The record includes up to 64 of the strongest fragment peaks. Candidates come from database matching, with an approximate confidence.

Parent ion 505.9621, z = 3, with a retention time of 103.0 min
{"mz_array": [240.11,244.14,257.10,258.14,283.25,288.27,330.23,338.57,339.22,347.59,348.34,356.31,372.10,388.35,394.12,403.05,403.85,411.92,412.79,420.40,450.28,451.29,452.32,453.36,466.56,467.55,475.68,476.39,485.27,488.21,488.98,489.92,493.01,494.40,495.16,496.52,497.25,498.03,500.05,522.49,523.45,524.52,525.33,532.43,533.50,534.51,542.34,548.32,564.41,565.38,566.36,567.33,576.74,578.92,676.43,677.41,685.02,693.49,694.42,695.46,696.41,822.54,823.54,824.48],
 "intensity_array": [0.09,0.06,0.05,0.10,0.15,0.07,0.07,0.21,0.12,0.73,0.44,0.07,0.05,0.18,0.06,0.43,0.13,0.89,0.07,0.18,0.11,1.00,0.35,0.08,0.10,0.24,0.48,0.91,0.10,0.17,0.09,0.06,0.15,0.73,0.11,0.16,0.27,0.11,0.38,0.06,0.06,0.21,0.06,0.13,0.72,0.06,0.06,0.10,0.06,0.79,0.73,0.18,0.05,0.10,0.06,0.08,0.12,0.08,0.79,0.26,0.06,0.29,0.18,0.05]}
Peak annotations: 451.29 y1 +K[TMTpro], 693.49 y3 +QN, 532.43 y6^2+ +LEQ, 694.42 b3 +[TMTpro]-FLE, 822.54 b4 +Q, 411.92 b4^2+, 283.25 y2^2+ or b2^2+, 475.68 y5^2+ or b5^2+, 548.32 y2-NH3 or b2-NH3, 565.38 y2 or b2, 695.46 b3 M+1, 823.54 b4 M+1
Match: [TMTpro]-FLEQQNK[TMTpro] via the M+1 peak
Probability correct: 55%
Alternatives: [TMTpro]-FLPC[Carbamidomethyl]ENK[TMTpro] - 25%
The fragments do not clearly separate these candidates.
Precursor neutral mass: 1514.864 Da (M+1 peak)

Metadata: Sample organism: Homo sapiens. Sample details: strain: HEK293A; material: cells; extract: streptavidin pulldown of biotinylated proteins; multiplexed conditions: Galphaq(Q209L)-TurboID, Galphaq(wild type)-TurboID, TurboID-CaaX control. Proteolytic enzyme: trypsin. Which instrument and fragmentation? Orbitrap Fusion and CID. Fragment masses are of low resolution, good to about 0.5 m/z.